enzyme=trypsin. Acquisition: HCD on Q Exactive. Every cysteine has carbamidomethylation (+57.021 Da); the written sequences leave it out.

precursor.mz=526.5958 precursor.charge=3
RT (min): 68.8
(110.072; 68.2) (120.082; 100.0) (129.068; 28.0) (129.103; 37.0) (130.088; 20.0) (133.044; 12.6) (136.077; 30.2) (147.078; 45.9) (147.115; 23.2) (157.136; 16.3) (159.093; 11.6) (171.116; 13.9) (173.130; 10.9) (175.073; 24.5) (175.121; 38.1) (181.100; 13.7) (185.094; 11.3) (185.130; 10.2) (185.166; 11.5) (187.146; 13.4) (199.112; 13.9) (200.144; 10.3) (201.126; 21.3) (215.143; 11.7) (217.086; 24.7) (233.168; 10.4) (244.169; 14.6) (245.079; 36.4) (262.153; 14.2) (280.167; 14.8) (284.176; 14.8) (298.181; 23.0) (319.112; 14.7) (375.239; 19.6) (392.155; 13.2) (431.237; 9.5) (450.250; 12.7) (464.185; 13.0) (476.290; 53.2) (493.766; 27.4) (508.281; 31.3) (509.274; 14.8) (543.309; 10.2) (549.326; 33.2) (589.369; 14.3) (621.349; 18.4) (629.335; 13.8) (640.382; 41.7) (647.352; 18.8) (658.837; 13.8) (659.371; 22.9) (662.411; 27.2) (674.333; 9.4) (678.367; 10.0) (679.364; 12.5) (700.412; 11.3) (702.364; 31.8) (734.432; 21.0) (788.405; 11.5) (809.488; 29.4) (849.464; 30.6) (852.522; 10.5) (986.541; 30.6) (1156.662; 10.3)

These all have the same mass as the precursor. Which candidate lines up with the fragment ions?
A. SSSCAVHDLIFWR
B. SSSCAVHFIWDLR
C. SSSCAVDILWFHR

Pick A, SSSCAVHDLIFWR. Compare the matched b and y ions: 8 for A, 5 for B and 4 for C.

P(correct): 99%
Matched peaks: 110.07 -> immonium H | 120.08 -> immonium F | 133.04 -> immonium C(cam) | 147.08 -> a2+ | 159.09 -> immonium W | 175.07 -> b2+ | 175.12 -> y1+ | 181.10 -> y2++ | 493.77 -> y7++ | 621.35 -> y4+ | 658.84 -> y10++ | 734.43 -> y5+ | 849.46 -> y6+